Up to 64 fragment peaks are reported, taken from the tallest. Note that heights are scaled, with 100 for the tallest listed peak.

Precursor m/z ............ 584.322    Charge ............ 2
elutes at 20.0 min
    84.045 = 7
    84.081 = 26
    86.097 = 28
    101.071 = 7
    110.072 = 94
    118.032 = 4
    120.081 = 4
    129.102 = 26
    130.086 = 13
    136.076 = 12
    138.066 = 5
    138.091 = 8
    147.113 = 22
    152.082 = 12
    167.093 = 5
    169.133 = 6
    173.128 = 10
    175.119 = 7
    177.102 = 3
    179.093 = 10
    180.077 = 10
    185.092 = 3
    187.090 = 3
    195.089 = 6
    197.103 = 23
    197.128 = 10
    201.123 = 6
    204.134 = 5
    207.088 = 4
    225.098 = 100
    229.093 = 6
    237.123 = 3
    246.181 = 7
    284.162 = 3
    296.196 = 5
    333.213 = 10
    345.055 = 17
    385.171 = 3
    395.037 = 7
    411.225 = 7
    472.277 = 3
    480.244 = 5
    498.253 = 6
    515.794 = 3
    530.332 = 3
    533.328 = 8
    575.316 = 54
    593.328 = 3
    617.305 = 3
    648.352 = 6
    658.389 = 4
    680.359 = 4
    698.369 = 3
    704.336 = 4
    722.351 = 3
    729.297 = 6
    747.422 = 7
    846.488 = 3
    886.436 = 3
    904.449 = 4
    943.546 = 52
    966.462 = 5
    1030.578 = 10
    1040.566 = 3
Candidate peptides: {"HSPVVDSISVK": 0.99}
Calculated monoisotopic mass: 1166.6295 Da | Backbone bonds with an ion: 10 of 10 | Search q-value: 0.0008 | Termini: one end was not made by the enzyme | Order not shown by the fragments: none
Ion assignments: 225.098 -> b2 | 110.072 -> H immonium | 575.316 -> precursor-H2O 2+ | 943.546 -> y9 | 86.097 -> L/I immonium | 129.102 -> y1-H2O | 84.081 -> K-NH3 immonium | 197.103 -> a2 | 147.113 -> y1 | 130.086 -> y1-NH3 | 1030.578 -> y10 | 333.213 -> y3 | 197.128 -> internal PV | 173.128 -> internal SI-CO | 533.328 -> y5 | 747.422 -> y7 | 411.225 -> internal PVVD | 246.181 -> y2 | 169.133 -> internal PV-CO | 498.253 -> internal PVVDS | 648.352 -> y6 | 201.123 -> internal SI | 296.196 -> internal PVV | 704.336 -> b7-H2O | 904.449 -> b9-H2O | 207.088 -> b2-H2O | 185.092 -> internal SP | 617.305 -> b6-H2O | 472.277 -> y9 2+ | 515.794 -> y10 2+ | 846.488 -> y8 | 284.162 -> internal SPV | 722.351 -> b7

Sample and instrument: Conditions of this sample: method: data-dependent acquisition. Protein digestion was performed with trypsin. Fragmentation | HCD.